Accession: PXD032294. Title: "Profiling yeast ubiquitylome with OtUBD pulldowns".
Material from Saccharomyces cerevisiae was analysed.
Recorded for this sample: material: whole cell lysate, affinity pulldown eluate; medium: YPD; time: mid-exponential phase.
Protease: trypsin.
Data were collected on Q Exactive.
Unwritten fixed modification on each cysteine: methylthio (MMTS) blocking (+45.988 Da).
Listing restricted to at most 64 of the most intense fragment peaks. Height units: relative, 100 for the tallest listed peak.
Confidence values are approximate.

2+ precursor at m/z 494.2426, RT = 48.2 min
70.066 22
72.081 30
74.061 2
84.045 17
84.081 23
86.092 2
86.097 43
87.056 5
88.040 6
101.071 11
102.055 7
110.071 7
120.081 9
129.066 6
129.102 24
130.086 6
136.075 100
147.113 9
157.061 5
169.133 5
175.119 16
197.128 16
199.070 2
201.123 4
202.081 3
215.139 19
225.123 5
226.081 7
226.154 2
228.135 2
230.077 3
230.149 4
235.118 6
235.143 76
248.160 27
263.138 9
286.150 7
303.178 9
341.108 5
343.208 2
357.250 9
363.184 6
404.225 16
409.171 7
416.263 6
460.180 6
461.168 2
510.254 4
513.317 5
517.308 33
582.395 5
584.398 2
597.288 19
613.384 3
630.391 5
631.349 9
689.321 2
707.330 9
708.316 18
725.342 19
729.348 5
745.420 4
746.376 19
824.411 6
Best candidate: YVQSFDTK
Chance of being right: 99%
PTMs: none
Chemical formula: C45H66N10O15
Calculated mass: 986.4709 Da
Precursor error: -0.3 ppm
Matched intensity: 56%
Order not shown by the fragments: none
Peak assignments:
imm. V	72.081
imm. T	74.061
imm. Q-NH3	84.045
imm. K-NH3	84.081
imm. D	88.040
imm. Q	101.071
imm. F	120.081
y1-H2O+	129.102
y1-NH3+	130.086
imm. Y	136.075
y1+	147.113
int(VQ)	228.135
y2-H2O+	230.149
a2+	235.143
y2+	248.160
b2+	263.138
y3+	363.184
y4+	510.254
y5+	597.288
y6-H2O+	707.330
y6-NH3+	708.316
y6+	725.342
y7+	824.411